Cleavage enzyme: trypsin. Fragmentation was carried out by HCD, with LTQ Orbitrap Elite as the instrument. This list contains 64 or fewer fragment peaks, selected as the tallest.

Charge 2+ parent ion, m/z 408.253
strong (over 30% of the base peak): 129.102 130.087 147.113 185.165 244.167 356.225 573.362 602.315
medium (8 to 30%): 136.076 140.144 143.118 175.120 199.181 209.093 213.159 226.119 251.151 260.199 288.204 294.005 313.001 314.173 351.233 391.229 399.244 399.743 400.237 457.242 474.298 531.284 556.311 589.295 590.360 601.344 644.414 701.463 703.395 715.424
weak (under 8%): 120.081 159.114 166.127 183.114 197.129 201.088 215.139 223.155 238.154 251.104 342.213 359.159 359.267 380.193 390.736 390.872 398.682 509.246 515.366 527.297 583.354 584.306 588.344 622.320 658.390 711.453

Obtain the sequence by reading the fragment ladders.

The precursor at m/z 408.253, charge 2+, has a neutral mass of 814.491 Da.

Beginning at water plus a proton (19.018), read the y ions from the C-terminus:
y1 147.113: +128.095 = K
y2 260.199: +113.086 = L/I
y3 359.267: +99.068 = V
y4 474.298: +115.031 = D
y5 573.362: +99.064 = V
y6 701.463: +128.101 = K
Subtracting the last y ion from MH+: 114.04 = N

The b-ion series, read from the N-terminus, with a start of 1.007 (one proton):
b(n) 342.213: +341.206 = unidentified residues
b(n) 457.242: +115.029 = D
b(n) 556.311: +99.069 = V
From the last b ion to the whole peptide (MH+ - H2O): 241.18 = a gap (could be K + L/I, in either order)

So the match is NKVDVIK, and its mass works out to 814.491 Da. Telling L from I takes more than these masses.

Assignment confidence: 99%
Assignments: 147.11: y1 +K, 260.20: y2 +I, 359.27: y3 +V, 474.30: y4 +D, 573.36: y5 +V, 701.46: y6 +K, 351.23: y6++, 342.21: b3 +NKV, 457.24: b4 +D, 556.31: b5 +V, 129.10: y1-H2O, 130.09: y1-NH3, 226.12: b2-NH3, 399.24: prec-H2O++, 399.74: prec-NH3++, 314.17: int. VDV